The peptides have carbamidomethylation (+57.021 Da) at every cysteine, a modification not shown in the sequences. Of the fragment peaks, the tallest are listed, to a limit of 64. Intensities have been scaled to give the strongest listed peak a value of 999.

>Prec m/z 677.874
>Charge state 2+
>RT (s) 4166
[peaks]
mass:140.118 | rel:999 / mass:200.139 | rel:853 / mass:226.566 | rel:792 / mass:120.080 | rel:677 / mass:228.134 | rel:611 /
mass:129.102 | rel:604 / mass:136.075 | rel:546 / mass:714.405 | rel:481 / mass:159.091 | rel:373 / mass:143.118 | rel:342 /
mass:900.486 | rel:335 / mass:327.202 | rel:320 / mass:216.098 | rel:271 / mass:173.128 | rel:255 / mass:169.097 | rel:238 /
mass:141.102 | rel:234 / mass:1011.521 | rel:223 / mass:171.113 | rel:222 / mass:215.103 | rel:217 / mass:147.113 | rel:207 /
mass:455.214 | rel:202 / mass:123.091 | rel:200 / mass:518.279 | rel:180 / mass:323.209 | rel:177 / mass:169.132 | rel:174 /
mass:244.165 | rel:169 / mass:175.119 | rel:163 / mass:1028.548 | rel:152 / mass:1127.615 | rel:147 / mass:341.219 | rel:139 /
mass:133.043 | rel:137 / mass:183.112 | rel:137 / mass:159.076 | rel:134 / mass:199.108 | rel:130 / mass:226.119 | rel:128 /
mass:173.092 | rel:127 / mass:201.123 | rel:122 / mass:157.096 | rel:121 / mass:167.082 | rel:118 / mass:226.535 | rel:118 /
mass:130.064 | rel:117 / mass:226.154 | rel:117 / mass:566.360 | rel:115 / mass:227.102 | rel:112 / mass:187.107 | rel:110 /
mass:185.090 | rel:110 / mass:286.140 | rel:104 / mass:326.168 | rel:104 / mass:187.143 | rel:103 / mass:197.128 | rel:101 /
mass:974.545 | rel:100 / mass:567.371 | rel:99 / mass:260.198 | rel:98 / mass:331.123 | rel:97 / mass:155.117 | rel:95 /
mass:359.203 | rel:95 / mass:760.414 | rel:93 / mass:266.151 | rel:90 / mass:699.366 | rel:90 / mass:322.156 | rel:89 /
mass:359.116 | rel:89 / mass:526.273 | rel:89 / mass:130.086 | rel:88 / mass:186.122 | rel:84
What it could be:
  NLVQWPVEEIK (prob. 99%)
Elemental formula: C63H99N15O18
Share of listed intensity explained: 35%
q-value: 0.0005
Peak labels: a2 at 200.139 | b2 at 228.134 | y1-H2O at 129.102 | y6 at 714.405 | W immonium at 159.091 | y7 at 900.486 | b3 at 327.202 | y8-NH3 at 1011.521 | y1 at 147.113 | internal PVEE at 455.214 | y4 at 518.279 | y8 at 1028.548 | y9 at 1127.615 | internal LVQ at 341.219 | y2 at 260.198 | y1-NH3 at 130.086

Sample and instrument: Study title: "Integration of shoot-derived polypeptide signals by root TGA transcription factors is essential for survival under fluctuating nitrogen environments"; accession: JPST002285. The sample is from Arabidopsis thaliana. Co-immunoprecipitation proteomics from Arabidopsis analysed on an Orbitrap Exploris 480. Enzymatic digestion was performed using trypsin. Mass spectrometer: Orbitrap Exploris 480. Fragmentation method: HCD.